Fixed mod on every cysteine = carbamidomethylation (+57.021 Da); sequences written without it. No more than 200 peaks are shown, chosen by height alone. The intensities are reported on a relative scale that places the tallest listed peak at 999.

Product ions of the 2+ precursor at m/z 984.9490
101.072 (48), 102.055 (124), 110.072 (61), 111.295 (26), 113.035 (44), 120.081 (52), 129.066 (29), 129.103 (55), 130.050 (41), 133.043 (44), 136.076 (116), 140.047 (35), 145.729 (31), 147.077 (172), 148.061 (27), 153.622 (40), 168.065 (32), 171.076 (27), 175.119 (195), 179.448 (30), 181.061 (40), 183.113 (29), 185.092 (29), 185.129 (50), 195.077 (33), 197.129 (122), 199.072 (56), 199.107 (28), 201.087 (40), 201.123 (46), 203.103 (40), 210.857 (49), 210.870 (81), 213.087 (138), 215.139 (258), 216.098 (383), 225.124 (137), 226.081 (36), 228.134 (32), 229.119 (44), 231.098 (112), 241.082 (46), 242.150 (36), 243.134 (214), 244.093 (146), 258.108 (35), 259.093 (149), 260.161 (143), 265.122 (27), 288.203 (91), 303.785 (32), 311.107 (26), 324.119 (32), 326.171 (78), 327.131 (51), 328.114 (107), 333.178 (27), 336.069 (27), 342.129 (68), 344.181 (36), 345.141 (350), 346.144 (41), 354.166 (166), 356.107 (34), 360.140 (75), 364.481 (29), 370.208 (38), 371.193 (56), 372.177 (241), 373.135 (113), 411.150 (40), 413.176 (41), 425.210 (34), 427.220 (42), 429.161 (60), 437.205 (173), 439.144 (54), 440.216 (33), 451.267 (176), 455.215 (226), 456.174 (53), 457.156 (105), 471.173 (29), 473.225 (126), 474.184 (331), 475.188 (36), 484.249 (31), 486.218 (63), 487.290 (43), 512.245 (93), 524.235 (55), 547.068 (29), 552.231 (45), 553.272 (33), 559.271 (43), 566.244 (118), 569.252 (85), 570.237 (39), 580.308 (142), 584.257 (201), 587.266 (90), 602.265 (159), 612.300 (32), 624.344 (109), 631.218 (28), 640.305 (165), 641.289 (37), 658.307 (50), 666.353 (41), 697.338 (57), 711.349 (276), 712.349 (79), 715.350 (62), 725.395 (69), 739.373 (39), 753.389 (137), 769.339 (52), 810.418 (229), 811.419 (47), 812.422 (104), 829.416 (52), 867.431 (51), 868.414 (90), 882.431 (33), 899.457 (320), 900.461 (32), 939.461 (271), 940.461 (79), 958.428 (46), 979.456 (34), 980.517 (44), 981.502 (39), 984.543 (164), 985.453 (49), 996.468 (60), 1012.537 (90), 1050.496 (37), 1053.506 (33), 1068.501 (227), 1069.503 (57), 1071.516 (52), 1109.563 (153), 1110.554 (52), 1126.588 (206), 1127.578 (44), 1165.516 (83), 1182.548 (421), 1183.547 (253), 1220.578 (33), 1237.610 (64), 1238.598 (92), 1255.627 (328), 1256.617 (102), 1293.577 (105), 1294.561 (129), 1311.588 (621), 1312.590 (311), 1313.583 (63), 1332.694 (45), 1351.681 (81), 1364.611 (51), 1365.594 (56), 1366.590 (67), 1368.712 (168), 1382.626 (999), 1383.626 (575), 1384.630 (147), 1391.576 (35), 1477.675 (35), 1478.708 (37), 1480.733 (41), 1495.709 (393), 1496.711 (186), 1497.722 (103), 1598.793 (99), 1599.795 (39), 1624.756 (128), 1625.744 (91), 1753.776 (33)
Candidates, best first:
  TNEELAENEEVMEYLR: confident, 99%
Modified residues: none
Monoisotopic mass: 1967.8782 Da
Error: +2.6 ppm
Cleavages seen: 14 of 15
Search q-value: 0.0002
Neutral mass: 1967.883 Da
Order not fixed by the main ion series: T1-N2
Annotated peaks:
1382.626  y11
1311.588  y10
1383.626  y11+i
1182.548  y9
1495.709  y12
216.098  b2
345.141  b3
474.184  b4
1312.590  y10+i
711.349  y5
939.461  y7
215.139  internal EL-28
1183.547  y9+i
372.177  internal EEL
810.418  y6
1068.501  y8
243.134  internal EL
175.119  y1
1496.711  y12+i
451.267  y3
354.166  internal EEL-18
259.093  internal EE
1384.630  y11+2i
244.093  internal NE
580.308  y4
225.124  internal EL-18
1294.561  y10-17
1624.756  y13
102.055  Imm-E
136.076  Imm-Y
373.135  internal NEE
231.098  internal EE-28
328.114  b3-17
1293.577  y10-18
457.156  b4-17
1497.722  y12+2i
288.203  y2
587.266  b5
569.252  b5-18
1165.516  y9-17
712.349  y5+i
940.461  y7+i
1366.590  y11-17+i
486.218  internal NEEL
1313.583  y10+2i
1069.503  y8+i
1365.594  y11-17
199.072  b2-17
456.174  b4-18
769.339  b7-18
327.131  b3-18
1364.611  y11-18
658.307  b6
185.129  internal LA
811.419  y6+i
201.123  internal EV-28
241.082  internal EE-18
229.119  internal EV
559.271  a5
346.144  b3+i
201.087  internal AE
570.237  b5-17
1050.496  y8-18
475.188  b4+i
226.081  internal NE-18

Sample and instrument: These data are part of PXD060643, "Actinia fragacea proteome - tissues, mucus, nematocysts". The biological source of the sample is Actinia fragacea. Sample details: extract: SDT buffer protein extract, trypsin digest. Proteolytic enzyme: trypsin. Tandem mass spectra were obtained on Q Exactive HF by means of HCD fragmentation.